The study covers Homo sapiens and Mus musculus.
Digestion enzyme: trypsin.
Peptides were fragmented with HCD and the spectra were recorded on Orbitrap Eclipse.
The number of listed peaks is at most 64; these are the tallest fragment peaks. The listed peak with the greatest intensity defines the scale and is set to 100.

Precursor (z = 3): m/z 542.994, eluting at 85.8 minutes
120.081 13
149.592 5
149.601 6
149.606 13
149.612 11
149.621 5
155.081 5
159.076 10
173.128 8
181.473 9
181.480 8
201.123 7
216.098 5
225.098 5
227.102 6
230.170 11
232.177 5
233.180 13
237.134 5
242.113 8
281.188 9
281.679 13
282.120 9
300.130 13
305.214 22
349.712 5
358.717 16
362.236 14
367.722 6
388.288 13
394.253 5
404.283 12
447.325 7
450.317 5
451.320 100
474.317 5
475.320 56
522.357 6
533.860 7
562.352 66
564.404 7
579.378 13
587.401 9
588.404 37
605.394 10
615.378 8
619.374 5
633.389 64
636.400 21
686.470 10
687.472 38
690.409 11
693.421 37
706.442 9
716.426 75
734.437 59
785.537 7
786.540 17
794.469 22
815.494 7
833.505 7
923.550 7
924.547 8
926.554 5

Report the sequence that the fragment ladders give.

The precursor is at m/z 542.994, its charge is 3+, and its neutral mass is 1625.960 Da.

Here is the y series, read from the C-terminus and starting from water plus a proton (19.018):
y1 451.320: +432.302 = K(+304.21)
y2 579.378: +128.058 = Q
y3 636.400: +57.022 = G
y4 693.421: +57.021 = G
y5 794.469: +101.048 = T
From the final y ion to the full peptide (MH+): 832.50 = a gap (residues unknown)

b ladder from the N-terminus, baseline proton = 1.007:
b1 362.236: +361.229 = G with the terminal +304.21
b2 475.320: +113.084 = L/I
b3 562.352: +87.032 = S
b4 633.389: +71.037 = A
b5 734.437: +101.048 = T
b6 833.505: +99.068 = V

Peptide matched to the spectrum: [TMTpro]-GLSATVTGGQK[TMTpro], computed mass 1625.960 Da. Note that the steps do not separate L from I.

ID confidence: 99%
Assignments: 451.320: y1, 579.378: y2, 636.400: y3, 693.421: y4, 794.469: y5, 362.236: b1, 475.320: b2, 562.352: b3, 633.389: b4, 734.437: b5, 833.505: b6, 281.679: y2-NH3^2+, 619.374: y3-NH3, 615.378: b4-H2O, 716.426: b5-H2O, 815.494: b6-H2O, 447.325: a2, 605.394: a4, 706.442: a5, 159.076: internal SA, 173.128: internal LS-CO, 201.123: internal LS, 216.098: internal TGG, 305.214: tag ion